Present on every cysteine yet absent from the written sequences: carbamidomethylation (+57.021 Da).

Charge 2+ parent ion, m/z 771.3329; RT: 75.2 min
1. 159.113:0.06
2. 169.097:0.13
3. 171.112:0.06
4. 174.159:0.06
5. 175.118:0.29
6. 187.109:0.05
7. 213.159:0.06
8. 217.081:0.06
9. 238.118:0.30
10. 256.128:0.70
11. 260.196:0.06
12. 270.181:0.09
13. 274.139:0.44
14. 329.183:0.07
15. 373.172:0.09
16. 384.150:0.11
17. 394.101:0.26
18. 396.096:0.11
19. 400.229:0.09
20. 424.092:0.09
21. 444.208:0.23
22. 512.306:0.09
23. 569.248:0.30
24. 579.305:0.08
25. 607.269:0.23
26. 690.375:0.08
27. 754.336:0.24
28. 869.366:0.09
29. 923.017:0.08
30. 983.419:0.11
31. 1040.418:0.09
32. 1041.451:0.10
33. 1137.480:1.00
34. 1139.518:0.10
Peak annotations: y3 +N(-17.03)EK at 373.17, y4 +A at 444.21, y5 +Y at 607.27, y6 +F at 754.34, y7 +D at 869.37, y8 +N at 983.42, y9 +G at 1040.42, y10 +P at 1137.48, y10 2+ at 569.25, b2 +VS at 187.11, b3 +S at 274.14, b2-H2O at 169.10, b3-H2O at 256.13, a2 at 159.11, int(PGND) at 384.15
Best hit: VSSMPGNDFYAN(-17.03)EK
Assignment confidence: moderate
Measured neutral mass: 1540.651 Da

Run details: The study's record names Alteromonas macleodii and Ruegeria pomeroyi DSS-3. Sample details: strain: DSS-3; material: cells; medium: acetate. Enzymatic digestion was performed using trypsin. Source instrument: Orbitrap Fusion.